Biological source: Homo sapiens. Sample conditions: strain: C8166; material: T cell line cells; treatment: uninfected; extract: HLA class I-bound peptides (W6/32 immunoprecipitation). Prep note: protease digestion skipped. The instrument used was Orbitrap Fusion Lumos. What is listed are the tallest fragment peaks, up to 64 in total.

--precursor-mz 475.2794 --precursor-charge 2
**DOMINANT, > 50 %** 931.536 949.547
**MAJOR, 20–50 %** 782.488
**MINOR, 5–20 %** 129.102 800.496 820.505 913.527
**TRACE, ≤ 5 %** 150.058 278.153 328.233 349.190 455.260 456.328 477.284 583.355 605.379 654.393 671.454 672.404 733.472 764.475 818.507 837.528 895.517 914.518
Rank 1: ESKKKAKM
Conf.: secure
Elemental formula: C40H76N12O12S; Calculated mass: 948.5426 Da; Mass error: +1.7 ppm; Bonds covered: 7 of 7; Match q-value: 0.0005; Organism: Homo sapiens; Measured neutral mass: 948.544 Da; Order taken from the database: none
What each peak is: 150.058 [y1], 278.153 [y2], 328.233 [KKA internal], 349.190 [y3], 455.260 [b4-H2O], 456.328 [KKKA internal], 477.284 [y4], 583.355 [b5-H2O], 605.379 [y5], 654.393 [b6-H2O], 672.404 [b6], 733.472 [y6], 782.488 [b7-H2O], 800.496 [b7], 820.505 [y7], 949.547 [precursor]